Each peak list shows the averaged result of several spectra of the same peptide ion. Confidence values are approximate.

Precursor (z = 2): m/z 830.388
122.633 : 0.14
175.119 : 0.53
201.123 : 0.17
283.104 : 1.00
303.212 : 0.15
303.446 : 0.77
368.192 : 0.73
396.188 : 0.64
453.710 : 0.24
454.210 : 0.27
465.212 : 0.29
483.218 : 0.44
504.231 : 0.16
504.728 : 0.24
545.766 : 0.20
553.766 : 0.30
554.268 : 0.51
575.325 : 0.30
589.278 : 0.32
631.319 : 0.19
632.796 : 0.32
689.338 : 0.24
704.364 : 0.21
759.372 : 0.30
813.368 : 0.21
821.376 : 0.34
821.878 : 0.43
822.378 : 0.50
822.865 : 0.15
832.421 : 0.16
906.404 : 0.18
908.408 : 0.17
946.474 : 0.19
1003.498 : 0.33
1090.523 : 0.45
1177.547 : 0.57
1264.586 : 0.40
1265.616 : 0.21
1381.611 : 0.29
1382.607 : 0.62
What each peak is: 175.119 y1, 201.123 internal LS, 283.104 b3, 303.212 y2, 368.192 a4, 396.188 b4, 465.212 b5-H2O, 483.218 b5, 545.766 y10++, 575.325 y5, 589.278 y11++, 632.796 y12++, 689.338 y13++, 704.364 y6, 821.376 parent-H2O++, 821.878 parent-NH3++, 822.378 parent-NH3++ M+1, 832.421 y7, 946.474 y8, 1003.498 y9, 1090.523 y10, 1177.547 y11, 1264.586 y12
Shortlist: {"Q[Gln->pyro-Glu]GNLSSSGNQEGSQKR": "confident"}
Modified residues: cyclisation to pyroglutamate on Q1
Molecular formula: C64H106N24O28
Calculated mass: 1658.7608 Da
Intensity explained: 64%
Bonds covered: 11 of 15

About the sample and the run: The sample is from Escherichia coli. Fragmented by HCD.